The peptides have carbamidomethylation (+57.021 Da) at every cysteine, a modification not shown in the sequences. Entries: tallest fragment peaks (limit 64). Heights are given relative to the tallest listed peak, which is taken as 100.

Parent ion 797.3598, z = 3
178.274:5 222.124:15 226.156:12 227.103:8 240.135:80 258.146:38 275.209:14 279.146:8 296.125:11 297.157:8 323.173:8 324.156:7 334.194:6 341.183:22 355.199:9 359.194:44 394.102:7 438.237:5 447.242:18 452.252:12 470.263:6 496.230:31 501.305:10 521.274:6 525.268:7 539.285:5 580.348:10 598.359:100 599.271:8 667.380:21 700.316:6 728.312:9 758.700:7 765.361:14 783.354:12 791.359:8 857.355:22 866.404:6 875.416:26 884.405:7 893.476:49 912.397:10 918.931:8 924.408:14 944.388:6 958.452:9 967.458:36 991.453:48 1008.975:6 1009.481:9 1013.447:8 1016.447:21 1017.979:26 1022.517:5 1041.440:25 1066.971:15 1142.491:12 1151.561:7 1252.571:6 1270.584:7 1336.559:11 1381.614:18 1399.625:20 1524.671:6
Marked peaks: 275.209 is y2, 501.305 is y4, 598.359 is y5, 765.361 is y6, 991.453 is y8, 496.230 is y8 2+, 924.408 is y15 2+, 1016.447 is y17 2+, 1066.971 is y18 2+, 258.146 is b2, 359.194 is b3, 1270.584 is b11, 1399.625 is b12, 700.316 is b12 2+, 580.348 is y5-H2O, 667.380 is y6-H3PO4, 334.194 is y6-H3PO4 2+, 893.476 is y8-H3PO4, 447.242 is y8-H3PO4 2+, 1022.517 is y9-H3PO4, 1151.561 is y10-H3PO4, 1524.671 is y13-H3PO4, 875.416 is y15-H3PO4 2+, 918.931 is y16-H3PO4 2+, 967.458 is y17-H3PO4 2+, 1017.979 is y18-H3PO4 2+, 240.135 is b2-H2O, 341.183 is b3-H2O, 438.237 is b4-H2O, 525.268 is b5-H2O, 1009.481 is b9-NH3, 1252.571 is b11-H2O, 1381.614 is b12-H2O, 791.359 is precursor-H2O 3+, 226.156 is internal-PK, 227.103 is internal-EP, 324.156 is internal-PPE, 355.199 is internal-PKE, 394.102 is internal-PES[Phospho], 452.252 is internal-PPEK, 539.285 is internal-PSPKE, 599.271 is internal-PKEED, 728.312 is internal-PKEEDE
Suggested sequence: EKTPSPKEEDEEPES[Phospho]PPEKK, 99%
PTMs: phosphorylation on S15 | Formula: C98H157N24O43P | Mass error: +0.1 ppm | Matched intensity: 80% | Bonds covered: 9 of 19 | Observed mass: 2389.058 Da

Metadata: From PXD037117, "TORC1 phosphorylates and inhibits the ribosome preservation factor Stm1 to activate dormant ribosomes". Organisms in this study: Saccharomyces cerevisiae and Homo sapiens. Spectra were acquired on Orbitrap Fusion Lumos.